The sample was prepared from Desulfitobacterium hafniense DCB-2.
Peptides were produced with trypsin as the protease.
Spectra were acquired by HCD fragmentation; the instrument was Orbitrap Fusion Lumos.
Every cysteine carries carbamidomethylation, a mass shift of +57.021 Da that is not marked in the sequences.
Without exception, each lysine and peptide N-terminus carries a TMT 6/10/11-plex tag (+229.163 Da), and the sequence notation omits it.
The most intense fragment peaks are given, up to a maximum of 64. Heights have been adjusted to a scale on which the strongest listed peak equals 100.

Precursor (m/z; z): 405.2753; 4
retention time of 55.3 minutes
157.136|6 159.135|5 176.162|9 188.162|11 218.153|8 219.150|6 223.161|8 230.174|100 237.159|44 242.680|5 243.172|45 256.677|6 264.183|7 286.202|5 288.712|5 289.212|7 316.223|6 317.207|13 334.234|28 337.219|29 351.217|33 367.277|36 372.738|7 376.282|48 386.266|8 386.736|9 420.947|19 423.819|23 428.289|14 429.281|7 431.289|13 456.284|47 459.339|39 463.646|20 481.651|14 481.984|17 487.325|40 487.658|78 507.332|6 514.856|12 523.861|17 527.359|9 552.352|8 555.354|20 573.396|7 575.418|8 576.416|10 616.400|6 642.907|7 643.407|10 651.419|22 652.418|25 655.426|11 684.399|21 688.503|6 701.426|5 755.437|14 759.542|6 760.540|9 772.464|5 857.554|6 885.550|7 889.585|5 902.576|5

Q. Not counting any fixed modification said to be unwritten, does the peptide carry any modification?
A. No modification to report.

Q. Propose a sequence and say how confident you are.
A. SRVEAIKK (confident, 99%)

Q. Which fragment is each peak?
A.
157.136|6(unknown) 159.135|5(unknown) 176.162|9(unknown) 188.162|11(unknown) 218.153|8(unknown) 219.150|6(unknown) 223.161|8(unknown) 230.174|100(intact tag) 237.159|44(b_2²⁺) 242.680|5(unknown) 243.172|45(unknown) 256.677|6(unknown) 264.183|7(unknown) 286.202|5(unknown) 288.712|5(unknown) 289.212|7(a_1) 316.223|6(unknown) 317.207|13(b_1) 334.234|28(unknown) 337.219|29(unknown) 351.217|33(b_4²⁺) 367.277|36(y_2²⁺) 372.738|7(unknown) 376.282|48(y_1) 386.266|8(unknown) 386.736|9(b_5²⁺) 420.947|19(unknown) 423.819|23(y_3²⁺) 428.289|14(unknown) 429.281|7(unknown) 431.289|13(unknown) 456.284|47(b_2-NH3) 459.339|39(y_4²⁺) 463.646|20(unknown) 481.651|14(unknown) 481.984|17(unknown) 487.325|40(unknown) 487.658|78(unknown) 507.332|6(unknown) 514.856|12(y_5-H2O²⁺) 523.861|17(y_5²⁺) 527.359|9(unknown) 552.352|8(unknown) 555.354|20(b_3-NH3) 573.396|7(y_6²⁺) 575.418|8(unknown) 576.416|10(unknown) 616.400|6(unknown) 642.907|7(unknown) 643.407|10(unknown) 651.419|22(unknown) 652.418|25(unknown) 655.426|11(unknown) 684.399|21(b_4-NH3) 688.503|6(unknown) 701.426|5(b_4) 755.437|14(b_5-NH3) 759.542|6(unknown) 760.540|9(unknown) 772.464|5(b_5) 857.554|6(a_6) 885.550|7(b_6) 889.585|5(unknown) 902.576|5(unknown)

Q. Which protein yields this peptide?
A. Chaperonin GroEL (groEL, B8FNT7), residues 342 to 349.

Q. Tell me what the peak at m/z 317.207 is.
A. m/z 317.207 is labelled b_1, which refers to the first residue (S), charge 1+.